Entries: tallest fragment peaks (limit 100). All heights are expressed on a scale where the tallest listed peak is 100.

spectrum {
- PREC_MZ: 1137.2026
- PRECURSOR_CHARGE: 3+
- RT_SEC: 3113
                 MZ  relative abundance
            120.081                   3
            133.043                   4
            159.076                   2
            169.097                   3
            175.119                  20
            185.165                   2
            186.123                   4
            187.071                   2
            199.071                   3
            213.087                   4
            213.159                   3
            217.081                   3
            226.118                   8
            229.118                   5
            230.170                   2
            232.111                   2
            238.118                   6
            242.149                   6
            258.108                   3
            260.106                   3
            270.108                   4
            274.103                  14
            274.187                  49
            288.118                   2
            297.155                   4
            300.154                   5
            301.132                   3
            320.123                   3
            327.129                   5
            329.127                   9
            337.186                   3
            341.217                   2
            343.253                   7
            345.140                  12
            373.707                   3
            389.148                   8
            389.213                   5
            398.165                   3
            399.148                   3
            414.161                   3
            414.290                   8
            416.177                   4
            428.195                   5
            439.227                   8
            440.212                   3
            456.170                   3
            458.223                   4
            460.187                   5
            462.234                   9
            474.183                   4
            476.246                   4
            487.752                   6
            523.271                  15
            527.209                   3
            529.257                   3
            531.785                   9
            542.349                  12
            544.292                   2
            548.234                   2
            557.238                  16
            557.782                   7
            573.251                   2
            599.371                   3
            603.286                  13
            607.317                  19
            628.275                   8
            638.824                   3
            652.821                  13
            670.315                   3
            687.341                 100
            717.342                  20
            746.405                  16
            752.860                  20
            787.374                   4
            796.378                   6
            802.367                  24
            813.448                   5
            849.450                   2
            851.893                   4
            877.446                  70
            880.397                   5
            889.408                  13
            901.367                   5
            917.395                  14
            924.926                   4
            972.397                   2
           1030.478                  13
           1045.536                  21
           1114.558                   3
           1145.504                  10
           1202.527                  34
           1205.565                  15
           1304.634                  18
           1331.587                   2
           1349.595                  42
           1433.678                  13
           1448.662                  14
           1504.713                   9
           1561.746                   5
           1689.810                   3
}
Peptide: (tmt)-LAQGM(ox)MPAC(cam)VEASEGALVFGDLDDPNSDVR
Confidence: 98%
Modifications: a TMT 6/10/11-plex tag on the N-terminus, oxidation on M5 and carbamidomethylation on C9; Calculated monoisotopic mass: 3408.5839 Da; Precursor error: +0.6 ppm; Explained intensity: 74%; Cleavages seen: 25 of 29; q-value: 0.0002
Annotation:
* 120.081 = imm. F
* 133.043 = imm. C(cam)
* 159.076 = int(AS)
* 169.097 = int(PA)
* 175.119 = y1
* 185.165 = int(LV-CO)
* 187.071 = int(EG)
* 199.071 = int(SE-H2O)
* 213.087 = int(DP)
* 213.159 = int(LV)
* 217.081 = int(SE)
* 229.118 = int(VE)
* 230.170 = whole tag
* 232.111 = int(C(cam)V-CO)
* 242.149 = int(GAL)
* 258.108 = int(EGA)
* 260.106 = int(C(cam)V)
* 270.108 = int(EAS-H2O)
* 274.103 = int(SEG)
* 274.187 = y2
* 288.118 = int(EAS)
* 300.154 = int(VEA)
* 320.123 = int(FGD)
* 327.129 = int(DPN)
* 329.127 = int(PAC(cam))
* 341.217 = int(GALV)
* 343.253 = b1
* 345.140 = int(ASEG)
* 389.148 = int(C(cam)VE)
* 389.213 = y3
* 414.161 = int(DPNS)
* 414.290 = b2
* 416.177 = int(NSDV)
* 428.195 = int(PAC(cam)V)
* 460.187 = int(AC(cam)VE)
* 476.246 = y4
* 542.349 = b3
* 557.238 = int(PAC(cam)VE)
* 573.251 = y10 2+
* 599.371 = b4
* 628.275 = int(PAC(cam)VEA)
* 670.315 = y6-NH3
* 687.341 = y6
* 746.405 = b5
* 802.367 = y7
* 813.448 = b6-CH4SO
* 849.450 = a6
* 877.446 = b6
* 917.395 = y8
* 1030.478 = y9
* 1045.536 = b8
* 1145.504 = y10
* 1202.527 = y11
* 1205.565 = b9
* 1304.634 = b10
* 1331.587 = y12-H2O
* 1349.595 = y12
* 1433.678 = b11
* 1448.662 = y13
* 1504.713 = b12
* 1561.746 = y14
* 1689.810 = y16

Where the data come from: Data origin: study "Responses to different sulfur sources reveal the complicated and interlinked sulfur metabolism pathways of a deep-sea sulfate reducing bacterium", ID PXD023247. In terms of species, the sample is from Oceanidesulfovibrio marinus. The sample: run type: fraction series; strain: CS1; material: cells. Proteolysis: trypsin. Data were collected with HCD fragmentation on Q Exactive Plus.